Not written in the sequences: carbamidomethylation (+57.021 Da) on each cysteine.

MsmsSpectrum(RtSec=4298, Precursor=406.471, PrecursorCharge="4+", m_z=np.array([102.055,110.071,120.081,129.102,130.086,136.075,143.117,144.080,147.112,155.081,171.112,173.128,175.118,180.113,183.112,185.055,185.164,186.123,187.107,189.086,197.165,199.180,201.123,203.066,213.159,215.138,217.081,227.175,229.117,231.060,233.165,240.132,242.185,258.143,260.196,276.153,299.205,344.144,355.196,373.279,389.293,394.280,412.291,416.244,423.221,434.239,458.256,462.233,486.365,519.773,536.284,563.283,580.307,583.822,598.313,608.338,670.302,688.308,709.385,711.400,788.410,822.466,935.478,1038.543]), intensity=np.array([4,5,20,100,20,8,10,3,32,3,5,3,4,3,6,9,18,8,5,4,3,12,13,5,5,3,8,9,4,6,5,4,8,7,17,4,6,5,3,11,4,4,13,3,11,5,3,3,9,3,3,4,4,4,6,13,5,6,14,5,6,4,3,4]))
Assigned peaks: y1 (147.112); y2 (276.153); y3 (423.221); y5 (608.338); y6 (709.385); y6(2+) (355.196); y7 (822.466); y9 (1038.543); y9(2+) (519.773); y10(2+) (583.822); b2 (229.117); b3 (344.144); y1-H2O (129.102); y1-NH3 (130.086); y2-H2O (258.143); a2 (201.123); int TGKF (434.239); int LKSE (458.256); int GKFE (462.233); immonium E (102.055); immonium F (120.081)
Top hit: LDDLKSELTGKFEK, confident, 99%
Mods: none
Elemental formula: C72H119N17O25
Calculated mass: 1621.8563 Da
Explained intensity: 51%
Cleavages seen: 10 of 13
Protein match: Annexin A5 (ANXA5, P08758)
Protein positions: 66-79
Order not shown by the fragments: L1-D2, S6-E7, G10-K11

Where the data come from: Sampled organism(s): Homo sapiens. The study maps proteome changes in primary human peripheral blood mononuclear cells after inflammatory stimulation and after additional treatment with the anti-inflammatory drug dexamethasone. This dataset holds only the cytoplasmic protein fractions of stimulated, dexamethasone-treated cells from three donors, each measured in several runs. The sample: material: peripheral blood mononuclear cells; treatment: inflammatory stimulation plus dexamethasone; extract: cytoplasmic proteins. Fragment ions were generated by HCD.